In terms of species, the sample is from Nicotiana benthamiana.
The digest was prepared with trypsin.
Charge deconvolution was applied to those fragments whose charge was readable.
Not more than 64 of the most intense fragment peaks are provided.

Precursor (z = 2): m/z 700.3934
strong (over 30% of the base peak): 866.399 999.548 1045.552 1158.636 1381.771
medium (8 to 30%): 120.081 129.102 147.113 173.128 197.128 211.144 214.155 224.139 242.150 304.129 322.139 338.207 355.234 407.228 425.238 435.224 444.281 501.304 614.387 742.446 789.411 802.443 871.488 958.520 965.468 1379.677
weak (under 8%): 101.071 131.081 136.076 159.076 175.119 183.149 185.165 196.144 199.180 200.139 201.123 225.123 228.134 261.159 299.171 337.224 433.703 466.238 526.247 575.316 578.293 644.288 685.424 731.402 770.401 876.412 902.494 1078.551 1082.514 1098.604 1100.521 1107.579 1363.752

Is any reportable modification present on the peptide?
Negative.

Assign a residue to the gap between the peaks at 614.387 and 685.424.
The separation is 71.037, consistent with alanine (A) at residue mass 71.037.

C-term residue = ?
K (lysine).

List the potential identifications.
QLLSSEGAIGPSIK
Conf.: near certain

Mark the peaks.
y11 at 1045.552, y12 at 1158.636, a2 at 214.155, y5 at 501.304, y10 at 958.520, y8 at 742.446, b2 at 242.150, y9 at 871.488, b3 at 355.234, y1-H2O at 129.102, y6 at 614.387, y1 at 147.113, b3-NH3 at 338.207, b4-NH3 at 425.238, b2-H2O at 224.139, y4 at 444.281, a1 at 101.071, y7 at 685.424, b2-NH3 at 225.123, internal GAIG at 299.171, b3-H2O at 337.224

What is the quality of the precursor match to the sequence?
The theoretical value, m/z 700.3932, yields a relative error of +0.3 ppm.

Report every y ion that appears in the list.
y1, y4, y5, y6, y7, y8, y9, y10, y11 and y12.